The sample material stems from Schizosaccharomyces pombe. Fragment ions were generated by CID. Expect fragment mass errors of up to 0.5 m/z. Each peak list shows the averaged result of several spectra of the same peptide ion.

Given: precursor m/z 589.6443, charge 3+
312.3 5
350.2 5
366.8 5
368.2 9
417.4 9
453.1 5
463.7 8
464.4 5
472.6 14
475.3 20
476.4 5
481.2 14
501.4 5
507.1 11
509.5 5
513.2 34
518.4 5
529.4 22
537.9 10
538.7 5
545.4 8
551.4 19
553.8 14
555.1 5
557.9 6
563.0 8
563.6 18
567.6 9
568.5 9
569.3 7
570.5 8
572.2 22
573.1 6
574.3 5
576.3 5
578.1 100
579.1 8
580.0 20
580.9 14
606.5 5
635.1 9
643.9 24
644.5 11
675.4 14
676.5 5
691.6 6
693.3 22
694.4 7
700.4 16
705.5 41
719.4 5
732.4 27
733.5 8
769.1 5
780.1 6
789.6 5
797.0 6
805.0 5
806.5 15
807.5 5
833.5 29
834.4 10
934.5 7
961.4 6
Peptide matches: {"DDHIIVIQTGSLYHR": "99%"}
Mods: none; Monoisotopic mass: 1765.9111 Da; Intensity explained: 41%; Backbone bonds with an ion: 11 of 14; Protein match: SWI/SNF and RSC complexes subunit arp9 (arp9, Q9UTQ7); Residues the ladder does not order: I5-V6, S11-L12
What each peak is: 513.2 = y(13)^3 | 833.5 = y(7) | 732.4 = y(6) | 643.9 = y(11)^2 | 693.3 = b(6) | 475.3 = y(3) | 700.4 = y(12)^2 | 806.5 = b(7) | 481.2 = b(4) | 675.4 = y(5) | 834.4 = y(7) iso1 | 537.9 = y(9)^2 or b(10)-18^2 | 417.4 = y(7)^2 | 368.2 = b(3) | 733.5 = y(6) iso1 | 934.5 = b(8) | 694.4 = b(6) iso1 | 797.0 = b(14)^2 | 769.1 = y(13)^2 | 576.3 = b(5)-18 | 807.5 = b(7) iso1 | 518.4 = b(9)^2 | 366.8 = y(6)^2 | 476.4 = y(3) iso1 | 676.5 = y(5) iso1 | 312.3 = y(2) | 350.2 = b(3)-18